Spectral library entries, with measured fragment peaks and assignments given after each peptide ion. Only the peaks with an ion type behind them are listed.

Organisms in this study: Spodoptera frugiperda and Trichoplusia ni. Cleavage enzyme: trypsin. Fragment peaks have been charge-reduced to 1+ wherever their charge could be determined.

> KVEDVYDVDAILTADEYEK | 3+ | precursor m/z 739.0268
129.10 <81> y1-18, 136.08 <139> imm Y, 147.11 <68> y1, 215.10 <100> int. DV, 245.08 <55> int. ED, 258.14 <54> y2-18, 276.16 <66> y2, 417.16 <64> int. TADE, 439.22 <127> y3, 493.19 <95> int. DVYD
568.26 <137> y4, 571.31 <218> b5, 683.29 <263> y5, 734.37 <157> b6, 754.33 <424> y6, 849.40 <590> b7, 855.38 <999> y7, 948.46 <160> b8, 950.46 <166> y8-18, 968.46 <853> y8
1063.50 <807> b9, 1081.54 <161> y9, 1106.54 <57> a10, 1134.53 <992> b10, 1247.62 <172> b11, 1267.61 <80> y11
Match probability: 99%

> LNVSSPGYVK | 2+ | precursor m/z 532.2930
129.10 <68> y1-18, 130.09 <19> y1-17, 147.11 <70> y1, 200.14 <85> a2, 211.11 <164> b2-17, 228.13 <760> b2, 246.18 <66> y2, 310.18 <24> b3-17, 318.15 <63> int. PGY, 327.20 <55> b3
397.21 <56> b4-17, 417.21 <55> int. PGYV, 563.32 <548> y5, 650.35 <321> y6, 719.38 <22> y7-18, 737.38 <999> y7, 836.45 <743> y8, 950.50 <285> y9
Match probability: 99%